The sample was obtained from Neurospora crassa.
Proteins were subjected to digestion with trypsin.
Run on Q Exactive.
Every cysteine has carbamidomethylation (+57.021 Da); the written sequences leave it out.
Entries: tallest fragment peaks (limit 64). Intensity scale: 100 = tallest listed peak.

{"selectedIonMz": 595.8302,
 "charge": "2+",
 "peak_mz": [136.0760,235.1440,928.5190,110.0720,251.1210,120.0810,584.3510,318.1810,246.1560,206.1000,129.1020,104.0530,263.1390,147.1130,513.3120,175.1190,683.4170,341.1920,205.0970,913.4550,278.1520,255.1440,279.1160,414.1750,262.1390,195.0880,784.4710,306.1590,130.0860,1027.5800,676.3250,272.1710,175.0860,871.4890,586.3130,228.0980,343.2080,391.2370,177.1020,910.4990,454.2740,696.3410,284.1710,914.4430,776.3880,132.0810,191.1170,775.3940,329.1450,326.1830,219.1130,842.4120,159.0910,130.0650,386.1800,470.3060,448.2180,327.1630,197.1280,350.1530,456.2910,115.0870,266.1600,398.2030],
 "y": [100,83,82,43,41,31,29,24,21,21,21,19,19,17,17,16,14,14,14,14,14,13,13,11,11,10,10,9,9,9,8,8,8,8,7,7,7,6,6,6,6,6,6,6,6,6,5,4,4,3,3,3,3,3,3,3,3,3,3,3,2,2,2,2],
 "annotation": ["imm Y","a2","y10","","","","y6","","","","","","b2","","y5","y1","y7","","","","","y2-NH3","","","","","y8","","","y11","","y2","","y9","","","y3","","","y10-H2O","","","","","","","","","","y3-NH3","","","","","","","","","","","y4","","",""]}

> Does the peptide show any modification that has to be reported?
None.

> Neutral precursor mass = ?
1189.646 Da, i.e. (m/z − 1.00728) × 2.

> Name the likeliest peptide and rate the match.
#1 YVGSTVAGLAPR, 0.99

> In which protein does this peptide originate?
3-ketoacyl-CoA thiolase (NCU09646, Q7S277), residues 297 to 308.